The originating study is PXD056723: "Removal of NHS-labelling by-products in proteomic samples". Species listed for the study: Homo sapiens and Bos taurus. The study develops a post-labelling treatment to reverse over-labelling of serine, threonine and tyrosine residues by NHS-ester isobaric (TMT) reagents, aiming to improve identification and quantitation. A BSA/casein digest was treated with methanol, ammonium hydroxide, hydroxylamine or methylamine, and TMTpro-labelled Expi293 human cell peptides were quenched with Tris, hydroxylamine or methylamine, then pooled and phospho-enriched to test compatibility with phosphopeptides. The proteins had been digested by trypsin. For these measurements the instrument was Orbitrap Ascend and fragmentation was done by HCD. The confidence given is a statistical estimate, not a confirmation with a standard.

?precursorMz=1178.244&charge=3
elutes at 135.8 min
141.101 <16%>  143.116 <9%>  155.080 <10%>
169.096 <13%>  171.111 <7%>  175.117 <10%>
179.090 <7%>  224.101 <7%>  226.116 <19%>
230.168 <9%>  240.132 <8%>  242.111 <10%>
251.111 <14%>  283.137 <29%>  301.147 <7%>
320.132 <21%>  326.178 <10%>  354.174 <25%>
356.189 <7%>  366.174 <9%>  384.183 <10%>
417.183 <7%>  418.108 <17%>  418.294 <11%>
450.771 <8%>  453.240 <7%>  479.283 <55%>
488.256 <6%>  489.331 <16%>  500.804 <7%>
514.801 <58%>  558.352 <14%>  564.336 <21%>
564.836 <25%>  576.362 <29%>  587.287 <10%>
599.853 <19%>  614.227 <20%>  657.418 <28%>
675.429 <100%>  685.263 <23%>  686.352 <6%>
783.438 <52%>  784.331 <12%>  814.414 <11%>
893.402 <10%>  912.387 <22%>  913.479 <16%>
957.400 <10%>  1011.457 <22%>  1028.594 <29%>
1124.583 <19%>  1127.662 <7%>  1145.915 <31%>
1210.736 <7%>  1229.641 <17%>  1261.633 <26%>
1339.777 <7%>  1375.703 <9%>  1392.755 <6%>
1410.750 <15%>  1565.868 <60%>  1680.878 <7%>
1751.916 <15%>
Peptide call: (ac)-AHS(ph)PVAVQVPGM(ox)QNNIADPEELFTK(tmtpro)LER 90%
Molecular formula: C145[13C]7H244N39[15N]2O51PS; Explained intensity: 44%; Bonds covered: 11 of 27; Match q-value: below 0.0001; Neutral mass: 3531.710 Da
Fragment ions:
175.117  y1
1210.736  y7
1339.777  y8
1565.868  y10
783.438  y10++
1261.633  y19++
251.111  b2
418.108  b3
614.227  b5
685.263  b6
784.331  b7
912.387  b8
1011.457  b9
1229.641  y19-CH4SO++
320.132  b3-H3PO4
417.183  b4-H3PO4
587.287  b6-H3PO4
686.352  b7-H3PO4
814.414  b8-H3PO4
913.479  b9-H3PO4
657.418  int(K(tmtpro)LE-H2O)
675.429  int(K(tmtpro)LE)